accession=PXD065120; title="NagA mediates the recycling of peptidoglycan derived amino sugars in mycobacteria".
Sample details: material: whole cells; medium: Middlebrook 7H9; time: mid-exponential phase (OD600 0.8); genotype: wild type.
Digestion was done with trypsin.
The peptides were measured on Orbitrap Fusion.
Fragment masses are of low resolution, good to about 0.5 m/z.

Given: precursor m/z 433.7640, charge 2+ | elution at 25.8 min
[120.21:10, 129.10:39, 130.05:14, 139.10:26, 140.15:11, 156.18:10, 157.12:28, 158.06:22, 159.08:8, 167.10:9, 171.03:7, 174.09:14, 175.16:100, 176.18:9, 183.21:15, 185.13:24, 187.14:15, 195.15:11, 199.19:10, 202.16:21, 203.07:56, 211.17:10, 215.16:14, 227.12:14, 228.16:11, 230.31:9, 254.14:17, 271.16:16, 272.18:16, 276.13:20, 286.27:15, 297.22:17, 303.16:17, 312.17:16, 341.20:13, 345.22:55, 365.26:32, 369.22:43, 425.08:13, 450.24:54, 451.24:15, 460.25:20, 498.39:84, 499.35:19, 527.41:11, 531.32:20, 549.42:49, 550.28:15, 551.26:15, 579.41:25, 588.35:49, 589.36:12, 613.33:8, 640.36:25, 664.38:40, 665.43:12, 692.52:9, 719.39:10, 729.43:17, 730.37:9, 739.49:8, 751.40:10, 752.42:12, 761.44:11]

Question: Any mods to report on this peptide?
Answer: No, there is none to report.

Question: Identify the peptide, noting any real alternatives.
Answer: PRDPLLR [fairly confident]

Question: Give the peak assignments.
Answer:
m/z 157.12: y1-H2O
m/z 175.16: y1
m/z 254.14: b2
m/z 271.16: y2-NH3
m/z 341.20: a3
m/z 369.22: b3
m/z 425.08: parent-H2O^2
m/z 498.39: y4
m/z 499.35: y4 M+1
m/z 579.41: b5
m/z 613.33: y5
m/z 692.52: b6

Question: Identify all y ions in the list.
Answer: y1, y4 and y5.

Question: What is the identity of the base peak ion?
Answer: The signal at m/z 175.16 corresponds to y1, namely the last residue (R), charge 1+.

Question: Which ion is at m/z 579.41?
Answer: m/z 579.41 represents b5, namely the first 5 residues (PRDPL), charge 1+.